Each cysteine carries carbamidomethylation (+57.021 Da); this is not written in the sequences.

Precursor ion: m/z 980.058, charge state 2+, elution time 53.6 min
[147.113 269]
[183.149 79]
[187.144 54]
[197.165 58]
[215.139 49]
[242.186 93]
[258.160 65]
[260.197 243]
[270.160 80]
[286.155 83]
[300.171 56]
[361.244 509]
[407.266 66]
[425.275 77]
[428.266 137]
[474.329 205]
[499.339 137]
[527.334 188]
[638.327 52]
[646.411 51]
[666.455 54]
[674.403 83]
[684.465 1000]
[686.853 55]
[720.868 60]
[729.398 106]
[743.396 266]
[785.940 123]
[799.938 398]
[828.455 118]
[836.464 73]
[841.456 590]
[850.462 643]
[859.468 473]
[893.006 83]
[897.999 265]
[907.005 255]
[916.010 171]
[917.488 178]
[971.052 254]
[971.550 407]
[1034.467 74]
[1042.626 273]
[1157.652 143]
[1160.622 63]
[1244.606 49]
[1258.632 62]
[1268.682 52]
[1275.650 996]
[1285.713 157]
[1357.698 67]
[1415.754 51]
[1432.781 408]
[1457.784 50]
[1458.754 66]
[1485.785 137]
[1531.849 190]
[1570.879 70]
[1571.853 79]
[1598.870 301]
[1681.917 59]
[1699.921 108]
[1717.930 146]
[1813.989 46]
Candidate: KIWVFQDSRDPLLTIK [0.99]
Monoisotopic mass: 1958.0989 Da | Bond coverage: 14 of 15 | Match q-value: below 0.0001 | Neutral mass: 1958.101 Da | Stretches of unproven order: S8-R9
Fragment ions:
* 147.113 = y(1)
* 187.144 = LT-CO internal
* 215.139 = LT internal
* 242.186 = b(2)
* 258.160 = WV-CO internal
* 260.197 = y(2)
* 286.155 = WV internal
* 300.171 = IW internal
* 361.244 = y(3)
* 425.275 = PLLT internal
* 428.266 = b(3)
* 474.329 = y(4)
* 499.339 = a(4)
* 527.334 = b(4)
* 638.327 = b(10)++
* 646.411 = a(5)
* 666.455 = y(6)-H2O
* 674.403 = b(5)
* 684.465 = y(6)
* 686.853 = b(11)++
* 743.396 = b(12)++
* 799.938 = b(13)++
* 841.456 = b(14)-H2O++
* 850.462 = b(14)++
* 859.468 = y(14)++
* 897.999 = b(15)-H2O++
* 907.005 = b(15)++
* 916.010 = y(15)++
* 917.488 = b(7)
* 971.052 = precursor-H2O++
* 971.550 = precursor-NH3++
* 1042.626 = y(9)
* 1157.652 = y(10)
* 1160.622 = b(9)
* 1258.632 = b(10)-NH3
* 1268.682 = y(11)-NH3
* 1275.650 = b(10)
* 1285.713 = y(11)
* 1415.754 = y(12)-NH3
* 1432.781 = y(12)
* 1457.784 = a(12)
* 1485.785 = b(12)
* 1531.849 = y(13)
* 1570.879 = a(13)
* 1598.870 = b(13)
* 1681.917 = b(14)-H2O
* 1699.921 = b(14)
* 1717.930 = y(14)
* 1813.989 = y(15)-NH3

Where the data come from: Sample from Photorhabdus laumondii. The proteins underwent trypsin digestion. The data come from Q Exactive.